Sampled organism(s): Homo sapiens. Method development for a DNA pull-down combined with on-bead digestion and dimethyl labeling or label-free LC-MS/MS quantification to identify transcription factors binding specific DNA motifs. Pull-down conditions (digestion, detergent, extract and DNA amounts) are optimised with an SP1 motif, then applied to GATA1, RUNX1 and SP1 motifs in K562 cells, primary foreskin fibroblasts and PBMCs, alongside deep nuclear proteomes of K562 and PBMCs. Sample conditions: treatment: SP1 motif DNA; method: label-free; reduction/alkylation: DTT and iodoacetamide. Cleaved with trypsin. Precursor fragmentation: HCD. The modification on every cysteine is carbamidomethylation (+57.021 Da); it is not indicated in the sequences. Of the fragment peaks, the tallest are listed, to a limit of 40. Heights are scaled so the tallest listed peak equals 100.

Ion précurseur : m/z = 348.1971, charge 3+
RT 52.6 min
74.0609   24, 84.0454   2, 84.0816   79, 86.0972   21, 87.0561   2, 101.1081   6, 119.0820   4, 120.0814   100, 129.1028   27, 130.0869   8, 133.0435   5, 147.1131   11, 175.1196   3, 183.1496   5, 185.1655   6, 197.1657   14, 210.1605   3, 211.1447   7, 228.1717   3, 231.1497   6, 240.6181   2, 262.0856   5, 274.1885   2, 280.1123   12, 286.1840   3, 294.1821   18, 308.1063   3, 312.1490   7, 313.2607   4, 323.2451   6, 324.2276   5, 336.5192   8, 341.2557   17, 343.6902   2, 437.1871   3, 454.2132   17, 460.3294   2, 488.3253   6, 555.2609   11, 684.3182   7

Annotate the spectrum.
y1 +K 147.1131 | y1^2 74.0609 | y2 +F 294.1821 | y3 +C 454.2132 | y4 +T 555.2609 | b2 +KV 228.1717 | b3 +L 341.2557 | b4 +F 488.3253 | y1-H2O 129.1028 | y1-NH3 130.0869 | y3-NH3 437.1871 | y5-H2O 684.3182 | b2-H2O 210.1605 | b2-NH3 211.1447 | b3-H2O 323.2451 | b3-NH3 324.2276 | b5-H2O^2 286.1840 | a1 101.1081 | a3 313.2607 | a4 460.3294 | int(TC) 262.0856 | int(CF-CO) 280.1123 | int(CF) 308.1063 | imm(K-NH3) 84.0816 | imm(L/I) 86.0972 | imm(F) 120.0814 | imm(C(cam)) 133.0435

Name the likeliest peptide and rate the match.
KVLFTCFK
Confidence: very high, 99%

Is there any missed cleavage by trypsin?
1: after K1.

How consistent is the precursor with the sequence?
Expected m/z 348.1967; deviation +1.3 ppm.

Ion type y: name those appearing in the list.
y1, y2, y3 and y4.